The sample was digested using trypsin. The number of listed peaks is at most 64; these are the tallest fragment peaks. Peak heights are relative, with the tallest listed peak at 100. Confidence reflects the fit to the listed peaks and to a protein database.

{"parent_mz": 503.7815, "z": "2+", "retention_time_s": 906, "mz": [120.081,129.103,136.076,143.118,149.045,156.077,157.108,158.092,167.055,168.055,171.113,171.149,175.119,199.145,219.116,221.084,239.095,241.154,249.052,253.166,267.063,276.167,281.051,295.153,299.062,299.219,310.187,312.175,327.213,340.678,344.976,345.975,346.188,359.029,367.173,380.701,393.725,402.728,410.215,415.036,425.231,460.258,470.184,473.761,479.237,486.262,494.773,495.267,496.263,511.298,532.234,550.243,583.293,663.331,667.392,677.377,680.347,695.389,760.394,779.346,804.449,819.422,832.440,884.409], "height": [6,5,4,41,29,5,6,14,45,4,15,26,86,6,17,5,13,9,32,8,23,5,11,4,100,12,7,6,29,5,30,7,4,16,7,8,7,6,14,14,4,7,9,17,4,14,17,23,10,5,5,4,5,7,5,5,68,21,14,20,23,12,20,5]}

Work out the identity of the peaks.
175.12	y1
680.35	y6
143.12	a2
327.21	b3
804.45	a8
495.27	precursor-NH3++
695.39	b7
832.44	b8
494.77	precursor-H2O++
171.11	b2
410.22	y7-NH3++
158.09	y1-NH3
299.22	a3
819.42	y7-NH3
496.26	y4
310.19	b3-NH3
663.33	y6-NH3
312.18	y2
157.11	y1-H2O
340.68	y6++
511.30	b5
583.29	y5
677.38	b7-H2O
667.39	a7
479.24	y4-NH3
295.15	y2-NH3

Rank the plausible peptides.
GIRPSPSHR - 99%

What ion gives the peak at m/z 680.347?
The peak at m/z 680.347 is assigned to y6, which represents the last 6 residues (PSPSHR), charge 1+.

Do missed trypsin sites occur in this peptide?
No site was missed.

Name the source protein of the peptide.
Prolyl endopeptidase (PTSG_12836, F2UM62, Salpingoeca rosetta), residues 178 to 186.